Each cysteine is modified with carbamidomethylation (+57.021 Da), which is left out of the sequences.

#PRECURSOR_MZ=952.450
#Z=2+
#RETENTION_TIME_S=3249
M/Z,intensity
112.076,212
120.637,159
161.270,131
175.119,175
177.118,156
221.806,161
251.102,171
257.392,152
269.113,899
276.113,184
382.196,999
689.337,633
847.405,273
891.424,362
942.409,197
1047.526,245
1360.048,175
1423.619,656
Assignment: [+42.0106]-PEIVDTCSLASPASVCR
Estimated confidence: highly likely
Runners-up: nothing close
Elemental formula: C78H130N22O29S2; Theoretical neutral mass: 1902.8815 Da; Explained intensity: 72%; Cleavages seen: 7 of 16; Source protein: Leukotriene A-4 hydrolase (LTA4H, P09960); Taxon: Homo sapiens; Observed mass: 1902.885 Da; Stretches of unproven order: P1-E2, D5-C7, S8-L9, A10-S11, P12-C16
Peak annotations:
- 175.119: y1
- 689.337: y6
- 847.405: y8
- 1047.526: y10
- 1423.619: y13
- 269.113: b2
- 382.196: b3
- 251.102: b2-18
- 112.076: a1

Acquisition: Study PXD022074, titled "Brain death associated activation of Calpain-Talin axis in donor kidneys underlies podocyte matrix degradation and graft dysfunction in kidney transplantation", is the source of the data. The origin of the sample is Homo sapiens. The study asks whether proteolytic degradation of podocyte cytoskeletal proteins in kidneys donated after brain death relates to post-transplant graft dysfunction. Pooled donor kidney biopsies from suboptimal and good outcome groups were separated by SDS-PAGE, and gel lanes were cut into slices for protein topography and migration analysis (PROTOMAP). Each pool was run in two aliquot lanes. Proteolysis was carried out with trypsin. Acquisition was done on Q Exactive HF.